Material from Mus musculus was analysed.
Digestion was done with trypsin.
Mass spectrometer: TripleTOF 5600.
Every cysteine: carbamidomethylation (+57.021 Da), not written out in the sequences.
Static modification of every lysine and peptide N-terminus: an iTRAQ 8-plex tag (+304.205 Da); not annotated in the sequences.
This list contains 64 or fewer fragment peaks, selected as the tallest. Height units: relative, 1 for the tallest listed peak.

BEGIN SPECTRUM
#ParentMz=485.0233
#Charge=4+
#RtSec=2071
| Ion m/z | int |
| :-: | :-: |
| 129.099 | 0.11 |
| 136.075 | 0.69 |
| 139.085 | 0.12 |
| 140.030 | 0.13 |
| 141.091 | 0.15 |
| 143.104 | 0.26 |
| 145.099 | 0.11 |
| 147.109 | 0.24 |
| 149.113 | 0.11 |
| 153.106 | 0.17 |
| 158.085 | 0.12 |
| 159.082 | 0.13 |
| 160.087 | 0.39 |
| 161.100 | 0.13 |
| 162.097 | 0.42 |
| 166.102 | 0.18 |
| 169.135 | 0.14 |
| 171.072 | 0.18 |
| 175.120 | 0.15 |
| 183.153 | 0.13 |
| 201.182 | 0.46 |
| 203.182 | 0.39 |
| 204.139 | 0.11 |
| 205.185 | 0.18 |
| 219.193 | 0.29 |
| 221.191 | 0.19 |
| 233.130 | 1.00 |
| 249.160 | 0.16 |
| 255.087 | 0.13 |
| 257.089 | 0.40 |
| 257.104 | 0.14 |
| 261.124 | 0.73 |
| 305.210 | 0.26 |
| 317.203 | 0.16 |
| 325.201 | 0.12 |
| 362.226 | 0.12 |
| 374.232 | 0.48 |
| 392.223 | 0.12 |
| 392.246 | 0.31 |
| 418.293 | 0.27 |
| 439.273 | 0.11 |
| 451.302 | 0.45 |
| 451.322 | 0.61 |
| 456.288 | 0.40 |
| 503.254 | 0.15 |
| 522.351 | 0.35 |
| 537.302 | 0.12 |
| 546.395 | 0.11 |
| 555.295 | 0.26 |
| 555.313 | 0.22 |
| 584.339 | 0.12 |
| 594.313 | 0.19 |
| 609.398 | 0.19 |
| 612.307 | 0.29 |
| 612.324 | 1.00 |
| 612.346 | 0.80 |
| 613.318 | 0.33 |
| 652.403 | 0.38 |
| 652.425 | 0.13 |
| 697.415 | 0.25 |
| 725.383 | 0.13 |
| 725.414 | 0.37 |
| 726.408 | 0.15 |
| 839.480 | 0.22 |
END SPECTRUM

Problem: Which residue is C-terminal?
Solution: Residue: lysine (K).

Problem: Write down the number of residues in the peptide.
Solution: Number of residues: 12.

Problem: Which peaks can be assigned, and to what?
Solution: 451.322 y1 +K, 522.351 y2 +A, 609.398 y3 +S, 839.480 y5 +ET, 392.246 b1 +S, 555.313 b2 +Y, 612.324 b3 +G, 725.414 b4 +I, 537.302 b2-H2O, 594.313 b3-H2O, 584.339 a3, 503.254 int. PYIE, 136.075 immonium Y

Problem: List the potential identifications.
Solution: SYGIPYIETSAK - 99%

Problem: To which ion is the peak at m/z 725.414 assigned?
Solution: The ion b4 gives the peak at m/z 725.414; it corresponds to the first 4 residues (SYGI), charge 1+.